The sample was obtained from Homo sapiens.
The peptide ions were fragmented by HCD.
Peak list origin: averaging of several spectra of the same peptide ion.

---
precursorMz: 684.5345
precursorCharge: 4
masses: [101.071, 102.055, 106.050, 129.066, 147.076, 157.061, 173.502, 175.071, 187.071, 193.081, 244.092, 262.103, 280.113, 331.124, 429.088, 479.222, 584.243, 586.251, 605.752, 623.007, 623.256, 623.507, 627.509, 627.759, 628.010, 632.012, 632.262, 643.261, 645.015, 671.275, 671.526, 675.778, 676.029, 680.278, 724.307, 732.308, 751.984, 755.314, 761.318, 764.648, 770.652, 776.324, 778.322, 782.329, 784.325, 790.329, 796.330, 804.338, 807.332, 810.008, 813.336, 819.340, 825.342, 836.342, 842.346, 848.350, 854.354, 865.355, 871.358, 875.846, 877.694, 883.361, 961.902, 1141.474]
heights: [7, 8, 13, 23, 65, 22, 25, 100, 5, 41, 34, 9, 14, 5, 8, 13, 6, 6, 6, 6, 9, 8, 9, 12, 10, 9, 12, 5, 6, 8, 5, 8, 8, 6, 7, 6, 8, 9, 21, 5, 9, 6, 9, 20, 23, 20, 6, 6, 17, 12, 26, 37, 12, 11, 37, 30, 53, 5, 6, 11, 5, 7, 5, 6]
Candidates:
1. SSSSGQHGSGLGESSGFGHHESSSGQSSS - highly likely
PTMs: none | Protein: Hornerin (HRNR, Q86YZ3) | Residues whose order the peaks leave open: G5-H7, G8-L11, G12-E13, S14-Q26
Peak annotations:
101.07 immonium Q
102.06 immonium E
106.05 y1
147.08 a2
157.06 b2-H2O
175.07 b2
187.07 GE internal
193.08 y2
244.09 b3-H2O
262.10 b3
280.11 y3
331.12 b4-H2O
586.25 b13++
671.28 b7
680.28 precursor-NH3++++
796.33 y25+++
819.34 b26+++
825.34 y26+++
848.35 b27+++
854.35 y27+++
875.85 y18++
883.36 y28+++